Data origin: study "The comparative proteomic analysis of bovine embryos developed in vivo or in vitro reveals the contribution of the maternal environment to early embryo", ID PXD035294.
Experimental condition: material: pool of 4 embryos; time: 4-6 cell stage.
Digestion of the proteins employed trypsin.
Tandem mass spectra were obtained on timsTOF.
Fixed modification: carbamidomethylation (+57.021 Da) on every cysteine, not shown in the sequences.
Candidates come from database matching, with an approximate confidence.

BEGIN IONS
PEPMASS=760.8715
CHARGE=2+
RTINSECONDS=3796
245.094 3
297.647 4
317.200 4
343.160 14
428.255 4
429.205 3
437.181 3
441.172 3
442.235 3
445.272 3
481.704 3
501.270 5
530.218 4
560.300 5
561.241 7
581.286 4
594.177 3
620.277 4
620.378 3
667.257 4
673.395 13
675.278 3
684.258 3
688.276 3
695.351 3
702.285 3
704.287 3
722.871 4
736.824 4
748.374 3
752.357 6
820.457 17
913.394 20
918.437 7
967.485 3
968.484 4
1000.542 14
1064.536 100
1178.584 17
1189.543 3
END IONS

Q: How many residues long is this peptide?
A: 13 amino acid residues.

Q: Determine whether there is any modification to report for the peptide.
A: Yes, modified as follows: oxidation on M6.

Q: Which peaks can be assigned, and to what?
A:
445.272	y4+
560.300	y5+ +D
673.395	y6+ +L
820.457	y7+ +F
967.485	y8+ +M(+15.99)
1064.536	y9+ +P
1178.584	y10+ +N
343.160	b3+ +NDL
428.255	y4-NH3+
1000.542	y9-CH4SO+
581.286	y10-NH3++
684.258	b6-NH3+
752.357	precursor-NH3++
245.094	int PM(+15.99)
968.484	y8+ isotope

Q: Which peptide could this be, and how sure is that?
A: NDLNPM(+15.99)FLDQVAK
Reliability: 99%

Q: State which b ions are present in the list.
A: b3.

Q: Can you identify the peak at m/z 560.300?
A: At m/z 560.300: y5+, corresponding to the last 5 residues (DQVAK), charge 1+.

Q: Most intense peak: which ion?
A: It is y9+ at m/z 1064.536: the last 9 residues (PMFLDQVAK), charge 1+.